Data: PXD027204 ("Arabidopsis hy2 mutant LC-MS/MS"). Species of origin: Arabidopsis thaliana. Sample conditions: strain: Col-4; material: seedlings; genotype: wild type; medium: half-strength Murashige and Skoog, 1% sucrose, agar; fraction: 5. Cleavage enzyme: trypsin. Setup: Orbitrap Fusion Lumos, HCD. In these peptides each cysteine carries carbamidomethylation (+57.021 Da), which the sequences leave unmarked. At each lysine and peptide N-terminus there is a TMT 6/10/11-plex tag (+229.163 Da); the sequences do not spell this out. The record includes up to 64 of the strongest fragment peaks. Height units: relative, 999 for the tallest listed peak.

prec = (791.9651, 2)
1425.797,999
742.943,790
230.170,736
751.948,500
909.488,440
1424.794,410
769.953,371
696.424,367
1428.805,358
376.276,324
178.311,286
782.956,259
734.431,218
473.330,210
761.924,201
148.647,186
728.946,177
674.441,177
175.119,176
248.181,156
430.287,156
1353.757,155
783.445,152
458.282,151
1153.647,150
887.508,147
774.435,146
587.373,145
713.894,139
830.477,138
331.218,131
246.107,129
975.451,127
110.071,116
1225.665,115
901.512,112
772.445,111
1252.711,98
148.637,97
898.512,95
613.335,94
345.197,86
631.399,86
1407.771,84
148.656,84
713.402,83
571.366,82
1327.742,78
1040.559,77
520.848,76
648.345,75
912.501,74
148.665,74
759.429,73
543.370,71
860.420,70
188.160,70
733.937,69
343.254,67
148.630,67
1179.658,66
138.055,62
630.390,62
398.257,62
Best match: TVLQTDGQLK + a sodium ion in place of a proton (+21.982 Da) (site open)
ID confidence: 90%
Fragment matches: {"y1": 376.28, "y4": 674.44, "y6": 912.50, "y7": 1040.56, "y8": 1153.65, "y9": 1252.71, "b1": 331.22, "b2": 430.29, "b3": 543.37, "b6": 909.49, "prec-H2O++": 782.96, "prec-NH3++": 783.45, "whole tag": 230.17}